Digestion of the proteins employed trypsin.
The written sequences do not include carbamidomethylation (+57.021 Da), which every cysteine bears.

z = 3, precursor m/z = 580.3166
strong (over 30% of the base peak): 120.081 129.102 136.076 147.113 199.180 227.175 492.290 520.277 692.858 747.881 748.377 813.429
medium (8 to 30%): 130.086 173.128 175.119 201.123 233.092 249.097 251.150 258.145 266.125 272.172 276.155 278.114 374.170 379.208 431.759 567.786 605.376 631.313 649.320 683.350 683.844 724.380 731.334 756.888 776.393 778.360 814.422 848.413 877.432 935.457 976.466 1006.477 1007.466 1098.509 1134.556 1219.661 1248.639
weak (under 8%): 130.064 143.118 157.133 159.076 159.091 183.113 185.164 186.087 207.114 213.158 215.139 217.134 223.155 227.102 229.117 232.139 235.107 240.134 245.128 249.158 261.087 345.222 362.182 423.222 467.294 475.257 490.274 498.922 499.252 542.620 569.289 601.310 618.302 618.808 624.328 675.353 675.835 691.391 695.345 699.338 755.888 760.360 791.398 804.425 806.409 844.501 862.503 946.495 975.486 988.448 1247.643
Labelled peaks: 147.11 = y1, 276.16 = y2, 423.22 = y3, 520.28 = y4, 649.32 = y5, 778.36 = y6, 877.43 = y7, 1006.48 = y8, 1134.56 = y9, 567.79 = y9^2+, 1247.64 = y10, 624.33 = y10^2+, 692.86 = y11^2+, 756.89 = y12^2+, 813.43 = y13^2+, 542.62 = y13^3+, 227.18 = b2, 492.29 = b4, 605.38 = b5, 862.50 = b7, 431.76 = b7^2+, 1219.66 = b10, 129.10 = y1-H2O, 130.09 = y1-NH3, 258.15 = y2-H2O, 631.31 = y5-H2O, 760.36 = y6-H2O, 988.45 = y8-H2O, 683.84 = y11-H2O^2+, 747.88 = y12-H2O^2+, 748.38 = y12-NH3^2+, 804.43 = y13-H2O^2+, 844.50 = b7-H2O, 199.18 = a2, 201.12 = internal EV-CO, 217.13 = internal PF-CO, 223.16 = internal HL-CO, 227.10 = internal EP, 229.12 = internal EV, 245.13 = internal PF, 251.15 = internal HL, 266.13 = internal QH, 374.17 = internal EPF, 379.21 = internal LQH, 120.08 = immonium F
Best match: LLQHLKEVEEPFEK
How sure: 0.99
Mods: none
Calculated monoisotopic mass: 1737.9301 Da
Precursor mass error: -1.2 ppm
Matched intensity: 67%
Stretches of unproven order: none